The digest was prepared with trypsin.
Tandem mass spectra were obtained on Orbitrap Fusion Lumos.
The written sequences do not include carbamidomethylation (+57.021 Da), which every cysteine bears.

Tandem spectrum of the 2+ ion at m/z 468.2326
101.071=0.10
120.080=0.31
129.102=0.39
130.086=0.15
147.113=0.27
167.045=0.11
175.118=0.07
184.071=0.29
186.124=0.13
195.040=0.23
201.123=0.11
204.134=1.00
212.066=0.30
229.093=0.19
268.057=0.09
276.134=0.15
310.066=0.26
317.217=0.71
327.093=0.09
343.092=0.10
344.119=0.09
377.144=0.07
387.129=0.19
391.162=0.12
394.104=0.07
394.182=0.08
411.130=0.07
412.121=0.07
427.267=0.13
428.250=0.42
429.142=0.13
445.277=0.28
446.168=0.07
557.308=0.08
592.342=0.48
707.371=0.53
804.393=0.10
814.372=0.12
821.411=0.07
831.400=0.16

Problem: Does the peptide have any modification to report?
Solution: No modifications to list.

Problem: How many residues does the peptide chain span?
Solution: Residue count: 8.

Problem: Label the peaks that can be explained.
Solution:
147.11  y1 +K
204.13  y2 +G
317.22  y3 +L
445.28  y4 +Q
592.34  y5 +F
707.37  y6 +D
821.41  y7 +N
229.09  b2 +NN
344.12  b3 +D
129.10  y1-H2O
130.09  y1-NH3
186.12  y2-H2O
427.27  y4-H2O
428.25  y4-NH3
804.39  y7-NH3
212.07  b2-NH3
327.09  b3-NH3
276.13  internal FQ
377.14  internal NDF
391.16  internal DFQ
101.07  immonium Q
120.08  immonium F

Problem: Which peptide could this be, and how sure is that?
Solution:
1. NNDFQLGK (confidence 99%)

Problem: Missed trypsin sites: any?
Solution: The peptide contains none.

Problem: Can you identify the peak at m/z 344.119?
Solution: m/z: 344.119 | Ion: b3 | Description: the first 3 residues (NND), charge 1+

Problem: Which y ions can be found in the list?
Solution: y1, y2, y3, y4, y5, y6 and y7.